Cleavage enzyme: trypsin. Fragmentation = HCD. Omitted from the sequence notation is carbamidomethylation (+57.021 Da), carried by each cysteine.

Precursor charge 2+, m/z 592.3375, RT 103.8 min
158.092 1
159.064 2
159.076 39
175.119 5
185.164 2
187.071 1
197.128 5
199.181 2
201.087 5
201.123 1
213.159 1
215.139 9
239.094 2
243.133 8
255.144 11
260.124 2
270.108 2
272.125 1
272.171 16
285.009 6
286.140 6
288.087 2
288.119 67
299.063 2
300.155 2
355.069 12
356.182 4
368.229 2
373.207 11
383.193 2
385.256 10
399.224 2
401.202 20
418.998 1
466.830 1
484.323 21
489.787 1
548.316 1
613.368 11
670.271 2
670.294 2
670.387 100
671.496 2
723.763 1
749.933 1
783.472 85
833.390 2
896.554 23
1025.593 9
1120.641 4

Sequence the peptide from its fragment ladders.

With m/z 592.3375 and charge 2+, the precursor has a neutral mass of 1182.660 Da.

The y series goes from the C-terminus, and its starting value is water plus a proton (19.018):
y1 175.119: +156.101 = R
y2 272.171: +97.052 = P
y3 385.256: +113.085 = L/I
y4 484.323: +99.067 = V
y5 613.368: +129.045 = E
y6 670.387: +57.019 = G
y7 783.472: +113.085 = L/I
y8 896.554: +113.082 = L/I
y9 1025.593: +129.039 = E
Intact peptide (MH+) less the final y ion: 158.07 = maybe A + S, or G + T; order not shown

For the b series, read from the N-terminus and start from a proton (1.007):
b2 159.076: +158.069 = maybe A + S, or G + T; order not shown
b3 288.119: +129.043 = E
b4 401.202: +113.083 = L/I

Partial sequence: [gap 158.069]ELLGEVLPR. L is written for L/I.

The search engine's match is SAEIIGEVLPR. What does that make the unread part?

158.069: SA, 158.069 by calculation
Whole peptide: calculated 1182.661 Da, measured 1182.660.

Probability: 99%
Ions assigned:
- 175.119: y1+
- 272.171: y2+
- 385.256: y3+
- 484.323: y4+
- 613.368: y5+
- 670.387: y6+
- 783.472: y7+
- 896.554: y8+
- 1025.593: y9+
- 159.076: b2+
- 288.119: b3+
- 401.202: b4+
- 158.092: y1-NH3+
- 255.144: y2-NH3+
- 368.229: y3-NH3+
- 270.108: b3-H2O+
- 383.193: b4-H2O+
- 260.124: a3+
- 373.207: a4+
- 185.164: internal-VL-CO
- 187.071: internal-GE
- 201.087: internal-AE
- 213.159: internal-VL
- 215.139: internal-EI-CO
- 243.133: internal-EI
- 286.140: internal-GEV
- 300.155: internal-IGE
- 399.224: internal-IGEV